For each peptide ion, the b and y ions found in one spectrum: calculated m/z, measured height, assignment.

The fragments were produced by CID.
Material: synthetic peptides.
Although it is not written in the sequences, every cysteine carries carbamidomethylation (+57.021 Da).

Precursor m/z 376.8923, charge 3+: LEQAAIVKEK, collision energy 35
<pre>
147.113 (76) "y1"
243.134 (423) "b2"
252.163 (46) "y4++"
276.155 (32) "y2"
308.705 (60) "y5++"
371.193 (450) "b3"
404.250 (49) "y3"
427.261 (33) "b8++"
442.230 (130) "b4"
443.771 (999) "y8++"
491.782 (118) "b9++"
503.319 (113) "y4"
508.293 (765) "y9++"
513.267 (94) "b5"
616.403 (50) "y5"
626.351 (19) "b6"
687.440 (21) "y6"
725.419 (4) "b7"
758.477 (14) "y7"
</pre>

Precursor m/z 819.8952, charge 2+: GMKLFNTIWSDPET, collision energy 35
<pre>
249.108 (3) "y2"
317.164 (9) "b3"
346.161 (463) "y3"
430.248 (41) "b4"
461.188 (105) "y4"
546.289 (1) "b9++"
548.220 (98) "y5"
577.317 (131) "b5"
647.318 (11) "b11++"
691.360 (81) "b6"
695.845 (17) "b12++"
725.864 (37) "y12++"
734.299 (999) "y6"
760.366 (254) "b13++"
791.385 (11) "y13++"
792.407 (107) "b7"
847.383 (121) "y7"
905.491 (888) "b8"
948.431 (79) "y8"
1062.474 (109) "y9"
1091.571 (457) "b9"
1178.603 (165) "b10"
1209.542 (51) "y10"
1293.630 (767) "b11"
1322.626 (68) "y11"
1390.682 (7) "b12"
1450.721 (6) "y12"
1519.725 (3) "b13"
</pre>

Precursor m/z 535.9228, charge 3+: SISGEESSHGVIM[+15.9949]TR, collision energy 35
<pre>
175.119 (1) "y1"
201.123 (55) "b2"
212.105 (1) "y3++"
268.647 (3) "y4++"
276.167 (2) "y2"
288.155 (8) "b3"
318.181 (1) "y5++"
345.177 (1) "b4"
415.221 (2) "y7++"
423.202 (3) "y3"
457.696 (3) "b9++"
458.737 (3) "y8++"
474.219 (3) "b5"
486.207 (3) "b10++"
502.253 (10) "y9++"
536.286 (1) "y4"
566.774 (20) "y10++"
592.283 (2) "b12++"
603.262 (2) "b6"
631.296 (13) "y11++"
635.354 (1) "y5"
659.806 (58) "y12++"
690.294 (1) "b7"
692.376 (5) "y6"
703.322 (999) "y13++"
759.865 (1) "y14++"
777.326 (1) "b8"
829.435 (1) "y7"
916.467 (1) "y8"
971.406 (1) "b10"
1003.499 (1) "y9"
1070.475 (1) "b11"
1330.594 (1) "b13"
</pre>